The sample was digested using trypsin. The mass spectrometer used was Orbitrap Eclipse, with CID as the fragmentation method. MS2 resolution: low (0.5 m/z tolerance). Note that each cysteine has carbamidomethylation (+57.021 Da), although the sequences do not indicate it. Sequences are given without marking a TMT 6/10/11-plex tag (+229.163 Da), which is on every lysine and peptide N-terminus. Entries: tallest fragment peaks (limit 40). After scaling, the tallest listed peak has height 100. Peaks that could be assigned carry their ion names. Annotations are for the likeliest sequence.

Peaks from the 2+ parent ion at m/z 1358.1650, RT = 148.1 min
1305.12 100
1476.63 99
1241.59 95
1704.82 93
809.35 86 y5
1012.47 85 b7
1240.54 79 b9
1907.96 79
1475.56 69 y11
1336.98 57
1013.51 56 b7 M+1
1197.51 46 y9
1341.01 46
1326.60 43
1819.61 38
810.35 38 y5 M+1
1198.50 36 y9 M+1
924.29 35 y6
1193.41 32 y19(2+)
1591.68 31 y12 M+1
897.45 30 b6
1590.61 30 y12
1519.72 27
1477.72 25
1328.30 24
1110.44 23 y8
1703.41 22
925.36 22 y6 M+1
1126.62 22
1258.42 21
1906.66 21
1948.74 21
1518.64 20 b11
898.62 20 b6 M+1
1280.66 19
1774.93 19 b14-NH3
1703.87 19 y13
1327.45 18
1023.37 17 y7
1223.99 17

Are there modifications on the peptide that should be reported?
No, none.

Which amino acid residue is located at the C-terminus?
Residue: lysine (K).

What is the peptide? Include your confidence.
TPLNLEDLDMFSSVDCSGEK (0.99)

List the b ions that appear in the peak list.
b6, b7, b9 and b11.

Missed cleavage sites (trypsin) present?
Count: 0.

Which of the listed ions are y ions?
y5, y6, y7, y8, y9, y11, y12, y13 and y19.

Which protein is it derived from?
Synergin gamma (Synrg, Q5SV85), residues 604 to 623.